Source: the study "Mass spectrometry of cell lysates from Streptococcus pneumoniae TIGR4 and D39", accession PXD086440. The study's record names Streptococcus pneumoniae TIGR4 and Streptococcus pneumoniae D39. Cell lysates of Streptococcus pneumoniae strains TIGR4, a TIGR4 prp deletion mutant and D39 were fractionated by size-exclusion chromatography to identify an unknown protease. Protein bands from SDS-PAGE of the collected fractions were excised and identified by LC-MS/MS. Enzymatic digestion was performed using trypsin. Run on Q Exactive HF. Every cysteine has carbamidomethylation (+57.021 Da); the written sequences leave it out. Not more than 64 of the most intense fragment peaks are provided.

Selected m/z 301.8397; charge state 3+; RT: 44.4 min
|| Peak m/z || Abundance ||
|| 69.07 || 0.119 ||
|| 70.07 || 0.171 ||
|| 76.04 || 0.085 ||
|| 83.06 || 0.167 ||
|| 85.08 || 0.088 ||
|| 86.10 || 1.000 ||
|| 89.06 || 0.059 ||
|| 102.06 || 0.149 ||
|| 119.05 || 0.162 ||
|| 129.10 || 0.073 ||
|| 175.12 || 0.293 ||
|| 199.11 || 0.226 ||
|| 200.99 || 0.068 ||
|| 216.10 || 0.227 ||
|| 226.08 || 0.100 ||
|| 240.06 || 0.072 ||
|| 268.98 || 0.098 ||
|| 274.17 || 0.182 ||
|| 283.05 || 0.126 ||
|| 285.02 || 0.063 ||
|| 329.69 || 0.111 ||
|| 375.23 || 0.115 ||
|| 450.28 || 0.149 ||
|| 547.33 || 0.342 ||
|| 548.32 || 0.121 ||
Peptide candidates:
  INEPFKR	85%
  none of these	15%
Elemental formula: C41H66N12O11
Bond coverage: 3 of 6
Protein match: Lysine--tRNA ligase (lysS, Q04LI2)
Location: 314-320
Stretches of unproven order: I1-E3, F5-K6
Labelled peaks: 175.12 y1 | 450.28 y3 | 547.33 y4 | 274.17 y4(2+) | 329.69 y5-H2O(2+) | 70.07 imm P | 86.10 imm L/I | 102.06 imm E